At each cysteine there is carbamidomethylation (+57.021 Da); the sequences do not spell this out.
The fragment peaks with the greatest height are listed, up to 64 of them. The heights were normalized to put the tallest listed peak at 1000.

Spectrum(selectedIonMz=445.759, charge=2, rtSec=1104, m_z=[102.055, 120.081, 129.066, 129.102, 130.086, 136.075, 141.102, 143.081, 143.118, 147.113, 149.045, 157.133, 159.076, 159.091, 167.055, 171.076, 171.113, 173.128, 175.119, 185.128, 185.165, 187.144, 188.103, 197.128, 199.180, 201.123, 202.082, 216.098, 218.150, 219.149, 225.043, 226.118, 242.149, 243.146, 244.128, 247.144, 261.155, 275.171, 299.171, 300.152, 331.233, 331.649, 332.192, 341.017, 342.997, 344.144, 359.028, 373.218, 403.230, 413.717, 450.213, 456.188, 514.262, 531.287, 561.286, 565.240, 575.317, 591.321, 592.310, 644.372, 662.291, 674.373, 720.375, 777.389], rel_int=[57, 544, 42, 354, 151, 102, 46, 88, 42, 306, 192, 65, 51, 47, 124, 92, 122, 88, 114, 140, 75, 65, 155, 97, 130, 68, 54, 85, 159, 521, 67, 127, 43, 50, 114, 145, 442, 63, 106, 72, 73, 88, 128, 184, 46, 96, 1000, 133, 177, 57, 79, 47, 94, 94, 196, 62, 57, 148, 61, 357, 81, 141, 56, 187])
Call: FVIQGAGAK
Match probability: 99%
Mods: none | Elemental formula: C41H67N11O11 | Explained intensity: 35% | Bond coverage: 6 of 8 | Taxon: Homo sapiens | Neutral mass: 889.503 Da | Order taken from the database: F1-V2, G5-A6
Interpreted peaks:
ion	m/z
immonium F	120.081
y1-H2O+	129.102
y1-NH3+	130.086
y1+	147.113
y2-NH3+	201.123
y2+	218.150
a2+	219.149
b2+	247.144
y3+	275.171
IQG internal	299.171
y5+	403.230
y6-NH3+	514.262
y6+	531.287
y7+	644.372

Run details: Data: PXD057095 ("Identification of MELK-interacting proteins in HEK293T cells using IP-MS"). Biological source: Homo sapiens. Sample details: strain: HEK293T; material: cell lysate; extract: anti-FLAG immunoprecipitate, 3×FLAG peptide eluate; time: 48 h after transfection. Proteolytic enzyme: trypsin. Spectra were recorded on Q Exactive HF using HCD fragmentation.